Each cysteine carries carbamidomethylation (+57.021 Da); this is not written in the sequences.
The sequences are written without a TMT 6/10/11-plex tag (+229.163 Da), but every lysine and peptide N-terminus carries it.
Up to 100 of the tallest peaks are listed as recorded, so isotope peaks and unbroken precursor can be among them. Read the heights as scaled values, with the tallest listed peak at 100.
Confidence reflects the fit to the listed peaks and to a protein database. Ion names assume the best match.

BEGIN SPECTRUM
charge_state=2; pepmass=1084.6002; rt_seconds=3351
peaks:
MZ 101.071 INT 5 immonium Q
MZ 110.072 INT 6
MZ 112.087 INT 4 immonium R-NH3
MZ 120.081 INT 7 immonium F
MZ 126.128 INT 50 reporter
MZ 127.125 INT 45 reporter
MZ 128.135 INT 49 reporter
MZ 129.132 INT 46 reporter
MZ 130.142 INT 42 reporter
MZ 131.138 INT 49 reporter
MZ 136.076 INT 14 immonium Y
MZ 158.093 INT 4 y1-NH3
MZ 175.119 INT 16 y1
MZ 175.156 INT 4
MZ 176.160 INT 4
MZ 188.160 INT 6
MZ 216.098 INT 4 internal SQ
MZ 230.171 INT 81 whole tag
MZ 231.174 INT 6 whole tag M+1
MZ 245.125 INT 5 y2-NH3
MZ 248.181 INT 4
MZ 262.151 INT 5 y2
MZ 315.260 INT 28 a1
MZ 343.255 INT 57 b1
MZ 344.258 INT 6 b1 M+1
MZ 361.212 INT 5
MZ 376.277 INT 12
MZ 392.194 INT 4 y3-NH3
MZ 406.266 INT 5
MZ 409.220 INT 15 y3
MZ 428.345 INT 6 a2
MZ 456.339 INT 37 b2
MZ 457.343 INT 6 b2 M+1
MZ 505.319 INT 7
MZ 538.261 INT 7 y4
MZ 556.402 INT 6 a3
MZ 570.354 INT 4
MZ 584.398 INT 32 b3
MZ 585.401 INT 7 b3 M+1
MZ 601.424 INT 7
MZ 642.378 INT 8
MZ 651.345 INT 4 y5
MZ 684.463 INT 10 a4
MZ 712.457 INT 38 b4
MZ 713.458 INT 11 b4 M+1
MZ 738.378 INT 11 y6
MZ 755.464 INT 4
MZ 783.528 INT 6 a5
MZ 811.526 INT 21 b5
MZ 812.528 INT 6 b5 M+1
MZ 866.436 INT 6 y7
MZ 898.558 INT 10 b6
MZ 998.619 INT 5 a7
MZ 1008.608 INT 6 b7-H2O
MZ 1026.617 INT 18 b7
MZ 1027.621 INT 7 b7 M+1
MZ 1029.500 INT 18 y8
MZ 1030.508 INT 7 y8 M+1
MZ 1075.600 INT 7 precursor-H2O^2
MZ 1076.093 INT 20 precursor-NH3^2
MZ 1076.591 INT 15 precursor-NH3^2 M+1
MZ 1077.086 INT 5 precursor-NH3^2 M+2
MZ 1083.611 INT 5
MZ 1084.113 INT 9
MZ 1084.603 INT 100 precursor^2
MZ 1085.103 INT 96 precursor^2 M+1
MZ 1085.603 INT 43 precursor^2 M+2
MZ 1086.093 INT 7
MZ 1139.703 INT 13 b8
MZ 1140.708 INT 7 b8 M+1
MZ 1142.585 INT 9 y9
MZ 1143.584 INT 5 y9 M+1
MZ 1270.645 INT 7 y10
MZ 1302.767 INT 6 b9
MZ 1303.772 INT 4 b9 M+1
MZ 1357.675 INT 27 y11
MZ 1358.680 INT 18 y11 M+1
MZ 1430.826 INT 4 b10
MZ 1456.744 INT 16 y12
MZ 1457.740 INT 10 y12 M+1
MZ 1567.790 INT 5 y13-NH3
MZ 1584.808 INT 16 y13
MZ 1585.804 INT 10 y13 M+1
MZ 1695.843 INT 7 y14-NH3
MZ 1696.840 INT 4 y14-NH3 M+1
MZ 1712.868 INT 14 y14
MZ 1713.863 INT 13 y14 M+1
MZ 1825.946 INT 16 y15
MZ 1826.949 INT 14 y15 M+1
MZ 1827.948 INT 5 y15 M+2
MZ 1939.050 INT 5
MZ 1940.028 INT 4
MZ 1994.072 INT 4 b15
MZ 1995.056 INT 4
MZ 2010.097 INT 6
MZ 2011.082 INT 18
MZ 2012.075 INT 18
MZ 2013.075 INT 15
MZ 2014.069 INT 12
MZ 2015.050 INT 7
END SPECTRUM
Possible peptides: {"LLQQVSQIYQSIEFSR": 0.99}
Modified residues: only the fixed ones
Formula: C95[13C]4H159N24[15N]O29
Calculated monoisotopic mass: 2167.1840 Da
Error: +0.8 ppm
Bonds covered: 15 of 15
Protein's organism: Homo sapiens
Residues whose order the peaks leave open: none

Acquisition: Organism(s): Homo sapiens. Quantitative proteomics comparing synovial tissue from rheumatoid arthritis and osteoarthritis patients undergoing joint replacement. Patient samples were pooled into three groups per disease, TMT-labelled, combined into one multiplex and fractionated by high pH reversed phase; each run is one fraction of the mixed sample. Sample details: run type: fraction series; material: synovial tissue; mixed groups: rheumatoid arthritis pools and osteoarthritis pools; extract: high pH reversed-phase peptide fraction. The protein sample was treated with trypsin for digestion. The instrument was Q Exactive, and the fragmentation method was HCD.